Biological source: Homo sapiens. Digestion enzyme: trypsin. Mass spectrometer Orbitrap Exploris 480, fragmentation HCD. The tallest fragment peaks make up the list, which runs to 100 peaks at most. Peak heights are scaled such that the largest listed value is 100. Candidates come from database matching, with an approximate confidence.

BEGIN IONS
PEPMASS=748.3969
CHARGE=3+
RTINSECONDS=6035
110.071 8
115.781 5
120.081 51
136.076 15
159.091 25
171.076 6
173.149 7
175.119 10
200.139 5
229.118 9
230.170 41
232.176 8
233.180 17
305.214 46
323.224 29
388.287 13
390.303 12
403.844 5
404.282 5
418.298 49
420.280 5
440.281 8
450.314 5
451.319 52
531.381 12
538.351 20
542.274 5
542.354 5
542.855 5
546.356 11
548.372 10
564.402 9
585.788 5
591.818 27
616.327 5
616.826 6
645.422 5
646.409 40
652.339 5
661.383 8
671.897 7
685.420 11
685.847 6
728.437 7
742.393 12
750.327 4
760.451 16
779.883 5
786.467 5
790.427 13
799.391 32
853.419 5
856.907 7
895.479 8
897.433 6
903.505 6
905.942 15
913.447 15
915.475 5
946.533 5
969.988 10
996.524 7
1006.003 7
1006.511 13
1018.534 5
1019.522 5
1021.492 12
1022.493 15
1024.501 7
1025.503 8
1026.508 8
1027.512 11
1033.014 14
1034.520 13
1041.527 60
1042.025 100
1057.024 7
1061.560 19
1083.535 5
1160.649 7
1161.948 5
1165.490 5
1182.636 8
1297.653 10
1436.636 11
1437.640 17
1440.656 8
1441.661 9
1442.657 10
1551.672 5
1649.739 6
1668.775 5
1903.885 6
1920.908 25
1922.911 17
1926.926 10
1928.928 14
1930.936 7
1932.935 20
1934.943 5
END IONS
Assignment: no confident match